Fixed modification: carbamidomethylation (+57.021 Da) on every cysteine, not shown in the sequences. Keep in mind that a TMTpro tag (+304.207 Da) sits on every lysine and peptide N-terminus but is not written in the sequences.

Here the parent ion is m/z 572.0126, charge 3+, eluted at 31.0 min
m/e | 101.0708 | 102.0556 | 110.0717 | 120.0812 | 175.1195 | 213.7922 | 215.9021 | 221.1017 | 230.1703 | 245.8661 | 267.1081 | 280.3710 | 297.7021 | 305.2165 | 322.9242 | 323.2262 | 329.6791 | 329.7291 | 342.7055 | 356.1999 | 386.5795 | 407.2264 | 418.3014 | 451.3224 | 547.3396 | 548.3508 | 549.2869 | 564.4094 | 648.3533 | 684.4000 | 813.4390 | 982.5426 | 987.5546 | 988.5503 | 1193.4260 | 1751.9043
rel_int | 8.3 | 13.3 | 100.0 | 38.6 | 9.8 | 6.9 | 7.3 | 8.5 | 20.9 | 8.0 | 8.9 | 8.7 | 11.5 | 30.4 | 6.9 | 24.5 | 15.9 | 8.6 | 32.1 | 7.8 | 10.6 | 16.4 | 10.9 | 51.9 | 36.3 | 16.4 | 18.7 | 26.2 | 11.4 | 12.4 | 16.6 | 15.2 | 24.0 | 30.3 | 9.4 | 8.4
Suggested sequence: LEHEISHLK (confidence 99%)
Mods: only the fixed ones
Precursor mass error: +5.2 ppm
Backbone bonds with an ion: 6 of 8
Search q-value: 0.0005
From protein: Nucleoprotein TPR (Tpr, F6ZDS4)
Position in protein: 918-926
Species: Mus musculus
Precursor neutral mass: 1713.016 Da
Fragment assignments:
102.0556  Imm-E
110.0717  Imm-H
267.1081  int. EH
305.2165  whole tag
342.7055  b3(2+)
407.2264  b4(2+)
418.3014  b1
451.3224  y1
547.3396  b2
564.4094  y2
684.4000  b3
813.4390  b4

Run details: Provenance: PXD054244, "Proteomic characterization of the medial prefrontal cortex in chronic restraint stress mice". Biological source: Mus musculus. Digestion of the proteins employed trypsin. For these measurements the instrument was Orbitrap Fusion Lumos.